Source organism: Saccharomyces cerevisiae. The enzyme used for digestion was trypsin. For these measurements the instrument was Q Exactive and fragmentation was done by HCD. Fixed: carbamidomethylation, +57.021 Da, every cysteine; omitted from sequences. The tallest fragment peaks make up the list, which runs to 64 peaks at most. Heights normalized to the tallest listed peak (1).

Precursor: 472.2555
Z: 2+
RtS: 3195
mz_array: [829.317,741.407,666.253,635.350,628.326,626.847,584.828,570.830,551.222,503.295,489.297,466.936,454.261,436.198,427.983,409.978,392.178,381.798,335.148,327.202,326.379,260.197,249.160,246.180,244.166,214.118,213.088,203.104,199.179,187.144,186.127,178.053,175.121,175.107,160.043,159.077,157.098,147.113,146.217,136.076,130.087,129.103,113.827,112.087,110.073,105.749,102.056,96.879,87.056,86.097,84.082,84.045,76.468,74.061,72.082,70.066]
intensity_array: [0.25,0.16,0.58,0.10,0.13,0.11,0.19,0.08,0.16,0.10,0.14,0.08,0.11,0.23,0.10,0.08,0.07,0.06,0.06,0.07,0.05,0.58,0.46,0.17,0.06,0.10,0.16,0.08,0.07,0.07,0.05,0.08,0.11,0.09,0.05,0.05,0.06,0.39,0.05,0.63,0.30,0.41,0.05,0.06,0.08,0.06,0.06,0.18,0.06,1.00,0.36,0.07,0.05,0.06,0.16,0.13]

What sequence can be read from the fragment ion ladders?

The neutral mass calculated from the precursor m/z 472.2555 and charge 2+ is 942.496 Da.

The y ladder begins at 19.018 (water plus a proton) and is read from the C-terminus:
y1 147.113: +128.095 = K
y2 260.197: +113.084 = L/I
y? 628.326: +368.129 = a gap, not read here
y? 741.407: +113.081 = L/I
Going from the last y ion to the whole peptide (MH+): 202.10 = a mass that would fit A + M, or T + T

Partial sequence: (202.10 Da)L(368.129 Da)LK. Read L as L or I.

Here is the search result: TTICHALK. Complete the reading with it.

TT accounts for the 202.10 gap (calc. 202.095).
C(cam)HA accounts for the 368.129 gap (calc. 368.127).
Whole peptide: calculated 942.496 Da, measured 942.496.

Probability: 95%
Labelled peaks: 147.113 y1, 260.197 y2, 628.326 y5, 741.407 y6, 203.104 b2, 129.103 y1-H2O, 130.087 y1-NH3, 74.061 a1, 175.107 a2, 84.082 immonium K-NH3, 86.097 immonium L/I, 110.073 immonium H